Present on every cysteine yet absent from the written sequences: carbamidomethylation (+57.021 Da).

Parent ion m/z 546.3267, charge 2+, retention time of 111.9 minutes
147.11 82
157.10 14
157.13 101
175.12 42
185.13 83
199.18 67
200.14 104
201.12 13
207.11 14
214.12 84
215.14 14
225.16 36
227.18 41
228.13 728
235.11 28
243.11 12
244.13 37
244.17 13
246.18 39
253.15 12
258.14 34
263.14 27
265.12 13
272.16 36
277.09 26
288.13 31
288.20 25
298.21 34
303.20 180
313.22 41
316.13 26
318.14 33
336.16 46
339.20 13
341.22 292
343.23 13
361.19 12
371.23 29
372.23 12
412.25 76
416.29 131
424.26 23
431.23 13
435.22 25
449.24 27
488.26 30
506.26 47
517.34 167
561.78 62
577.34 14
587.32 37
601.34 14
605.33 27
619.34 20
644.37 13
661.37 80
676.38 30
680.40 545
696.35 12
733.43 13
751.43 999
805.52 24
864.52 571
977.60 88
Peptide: [Carbamyl]-ALLAYTLGVK, 0.99
Modified residues: carbamylation on the N-terminus | Formula: C51H86N12O14 | Calculated monoisotopic mass: 1090.6386 Da | Explained intensity: 84% | Residues whose order the peaks leave open: none
Ions assigned: y1 at 147.11, y2 at 246.18, y3 at 303.20, y4 at 416.29, y5 at 517.34, y6 at 680.40, y7 at 751.43, y8 at 864.52, y9 at 977.60, b2 at 228.13, b3 at 341.22, b4 at 412.25, y7-H2O at 733.43, a2 at 200.14, a3 at 313.22, int(GV) at 157.10, int(LA-CO) at 157.13, int(LA) at 185.13, int(LL-CO) at 199.18, int(AY-CO) at 207.11, int(TL) at 215.14, int(LL) at 227.18, int(AY) at 235.11, int(YT) at 265.12, int(TLG) at 272.16, int(LLA) at 298.21, int(AYT-H2O) at 318.14, int(AYT) at 336.16, int(TLGV) at 371.23, int(YTLG) at 435.22, int(LAYT) at 449.24

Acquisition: The sample comes from Homo sapiens. The sample: strain: NB4; material: cells; medium: RPMI-1640; method: label-free nanoLC-MS/MS, Q Exactive, Top10 HCD. Ions fragmented via HCD.